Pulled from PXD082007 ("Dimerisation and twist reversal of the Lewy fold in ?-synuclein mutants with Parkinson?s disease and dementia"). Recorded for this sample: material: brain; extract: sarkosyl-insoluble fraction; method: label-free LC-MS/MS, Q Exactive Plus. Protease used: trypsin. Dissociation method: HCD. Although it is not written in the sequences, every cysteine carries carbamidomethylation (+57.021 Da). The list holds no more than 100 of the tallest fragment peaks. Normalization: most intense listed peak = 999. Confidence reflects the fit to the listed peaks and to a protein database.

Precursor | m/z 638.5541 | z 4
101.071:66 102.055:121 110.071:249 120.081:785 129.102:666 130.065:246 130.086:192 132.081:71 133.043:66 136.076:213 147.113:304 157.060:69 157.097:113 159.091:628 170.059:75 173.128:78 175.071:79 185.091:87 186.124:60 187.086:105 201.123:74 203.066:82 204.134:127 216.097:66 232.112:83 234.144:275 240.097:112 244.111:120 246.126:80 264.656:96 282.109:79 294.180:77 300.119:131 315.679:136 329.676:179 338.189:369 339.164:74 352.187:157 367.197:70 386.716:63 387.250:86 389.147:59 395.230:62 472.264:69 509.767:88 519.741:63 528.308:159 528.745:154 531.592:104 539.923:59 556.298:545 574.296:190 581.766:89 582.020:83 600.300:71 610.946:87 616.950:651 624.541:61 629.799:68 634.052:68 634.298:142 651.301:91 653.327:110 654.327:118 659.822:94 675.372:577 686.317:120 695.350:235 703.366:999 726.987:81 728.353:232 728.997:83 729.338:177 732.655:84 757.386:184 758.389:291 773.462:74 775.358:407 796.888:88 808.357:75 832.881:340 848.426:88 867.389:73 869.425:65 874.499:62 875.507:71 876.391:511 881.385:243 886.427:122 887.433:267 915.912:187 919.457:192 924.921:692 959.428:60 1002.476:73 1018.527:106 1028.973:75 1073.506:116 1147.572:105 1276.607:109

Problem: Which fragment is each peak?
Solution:
Imm-Q	101.071
Imm-E	102.055
Imm-F	120.081
y1-H2O	129.102
y1-NH3	130.086
Imm-C(cam)	133.043
y1	147.113
int. VG	157.097
Imm-W	159.091
int. SD-CO	175.071
int. PS	185.091
int. SD	203.066
int. SQ	216.097
y2	234.144
y4++	246.126
int. PSD-H2O	282.109
int. PSD	300.119
b6++	352.187
int. DCL	389.147
y9++	509.767
b5	556.298
y16+++	616.950
precursor-H2O++++	634.052
precursor-NH3++++	634.298
a6	675.372
y12++	695.350
b6	703.366
b14-NH3++	808.357
y14++	832.881
y7	848.426
y15-H2O++	867.389
y15++	876.391
y16-H2O++	915.912
y8	919.457
y16++	924.921
b9	1002.476
y9	1018.527
y10	1147.572
y11	1276.607

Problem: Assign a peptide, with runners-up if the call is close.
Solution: {"GRVGWFPSDCLEEVANRSQESK": "99%"}

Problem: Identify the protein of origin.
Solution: SH3 and multiple ankyrin repeat domains protein 1 (SHANK1, Q9Y566), residues 598 to 619.

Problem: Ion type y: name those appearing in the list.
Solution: y1, y2, y4, y7, y8, y9, y10, y11, y12, y14, y15 and y16.